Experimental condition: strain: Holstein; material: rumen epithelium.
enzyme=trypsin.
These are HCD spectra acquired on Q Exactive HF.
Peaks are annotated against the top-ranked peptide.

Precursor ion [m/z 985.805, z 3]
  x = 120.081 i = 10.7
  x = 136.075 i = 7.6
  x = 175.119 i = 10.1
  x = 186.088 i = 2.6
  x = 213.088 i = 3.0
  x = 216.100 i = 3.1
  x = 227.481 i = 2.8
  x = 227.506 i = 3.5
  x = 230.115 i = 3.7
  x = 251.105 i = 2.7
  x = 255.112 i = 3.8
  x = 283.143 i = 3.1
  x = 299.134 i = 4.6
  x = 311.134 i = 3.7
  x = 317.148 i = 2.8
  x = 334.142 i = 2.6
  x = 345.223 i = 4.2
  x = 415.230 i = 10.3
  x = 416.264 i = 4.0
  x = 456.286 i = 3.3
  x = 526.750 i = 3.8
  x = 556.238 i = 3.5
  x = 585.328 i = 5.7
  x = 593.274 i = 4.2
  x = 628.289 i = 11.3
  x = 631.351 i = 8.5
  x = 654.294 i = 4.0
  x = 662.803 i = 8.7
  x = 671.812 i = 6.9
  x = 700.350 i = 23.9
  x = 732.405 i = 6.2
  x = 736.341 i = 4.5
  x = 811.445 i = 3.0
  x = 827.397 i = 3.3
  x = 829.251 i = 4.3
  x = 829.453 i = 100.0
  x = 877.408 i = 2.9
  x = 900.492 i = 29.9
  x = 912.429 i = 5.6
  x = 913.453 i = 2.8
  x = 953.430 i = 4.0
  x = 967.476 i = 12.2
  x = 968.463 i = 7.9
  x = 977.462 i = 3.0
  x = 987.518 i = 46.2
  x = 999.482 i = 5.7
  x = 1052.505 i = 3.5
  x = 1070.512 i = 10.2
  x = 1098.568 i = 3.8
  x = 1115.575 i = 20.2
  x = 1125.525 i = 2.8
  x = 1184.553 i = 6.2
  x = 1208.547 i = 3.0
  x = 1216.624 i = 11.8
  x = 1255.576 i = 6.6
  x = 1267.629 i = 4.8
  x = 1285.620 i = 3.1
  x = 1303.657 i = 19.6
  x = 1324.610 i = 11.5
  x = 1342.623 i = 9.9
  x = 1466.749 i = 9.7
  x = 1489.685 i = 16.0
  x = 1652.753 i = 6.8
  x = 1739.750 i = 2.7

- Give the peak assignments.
  y_1 +R = 175.119 | y_3 +GL = 345.223 | y_4 +A = 416.264 | y_6 +SQ = 631.351 | y_7 +T = 732.405 | y_8 +P = 829.453 | y_8++ = 415.230 | y_9 +A = 900.492 | y_10 +S = 987.518 | y_11 +Q = 1115.575 | y_12 +T = 1216.624 | y_13 +S = 1303.657 | y_14 +Y = 1466.749 | b_4 = 456.286 | b_5 +E = 585.328 | b_6 +D = 700.350 | b_8 +PD = 912.429 | b_9 +S = 999.482 | b_10 +A = 1070.512 | b_11 +N = 1184.553 | b_12 +A = 1255.576 | b_12++ = 628.289 | b_13 +S = 1342.623 | b_13++ = 671.812 | b_14 +F = 1489.685 | b_15 +Y = 1652.753 | b_16 +S = 1739.750 | y_8-H2O = 811.445 | y_11-NH3 = 1098.568 | b_10-H2O = 1052.505 | b_10-H2O++ = 526.750 | b_13-H2O = 1324.610 | b_13-H2O++ = 662.803 | b_14-H2O++ = 736.341 | int. AN = 186.088 | int. DP = 213.088 | int. QS = 216.100 | int. TQ = 230.115 | int. YS = 251.105 | int. STQ-H2O = 299.134 | int. STQ = 317.148 | int. PDSANA = 556.238 | imm. F = 120.081 | imm. Y = 136.075

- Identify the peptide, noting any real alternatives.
  KLDVEDPDSANASFYSTQSAPTSQAGLR
Match probability: 0.99
Alternatives: none in contention